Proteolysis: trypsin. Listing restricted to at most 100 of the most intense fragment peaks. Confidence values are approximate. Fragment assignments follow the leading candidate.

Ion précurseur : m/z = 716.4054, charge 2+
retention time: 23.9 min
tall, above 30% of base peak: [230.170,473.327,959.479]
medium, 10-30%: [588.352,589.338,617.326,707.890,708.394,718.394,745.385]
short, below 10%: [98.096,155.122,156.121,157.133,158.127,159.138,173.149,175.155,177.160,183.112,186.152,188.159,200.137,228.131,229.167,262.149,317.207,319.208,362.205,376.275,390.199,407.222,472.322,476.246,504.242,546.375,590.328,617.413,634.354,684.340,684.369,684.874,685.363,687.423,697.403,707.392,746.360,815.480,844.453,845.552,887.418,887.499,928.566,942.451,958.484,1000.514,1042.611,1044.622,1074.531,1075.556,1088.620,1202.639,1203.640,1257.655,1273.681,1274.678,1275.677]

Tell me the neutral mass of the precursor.
M = (m/z − 1.00728) × 2 = 1430.796 Da.

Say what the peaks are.
y2 = 473.327; intact tag = 230.170; b6 = 959.479; b4 = 745.385; precursor-17^2 iso1 = 708.394; b3 = 617.326; y3 = 588.352; precursor-17^2 = 707.890; b2 = 504.242; b5 = 844.453; y5 = 815.480; b1 = 390.199; y4 = 687.423; y7 = 1042.611; y6 = 928.566; y1 = 376.275; int(NI-28) = 200.137; precursor-18^2 = 707.392; a2 = 476.246; a1 = 362.205; b6-17 = 942.451; int(NI) = 228.131

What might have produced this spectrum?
{"(tmt)-C(cam)NIQVDPK(tmt)": "confident"}

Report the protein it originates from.
Mitochondrial phosphate carrier 1 (HaLaN_13571, A0A699Z642, Haematococcus lacustris), residues 80 to 87 (other genes whose proteins hold it: 1).

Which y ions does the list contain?
y1, y2, y3, y4, y5, y6 and y7.

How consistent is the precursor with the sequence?
+0.4 ppm, based on a calculated m/z of 716.4051.

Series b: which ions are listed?
b1, b2, b3, b4, b5 and b6.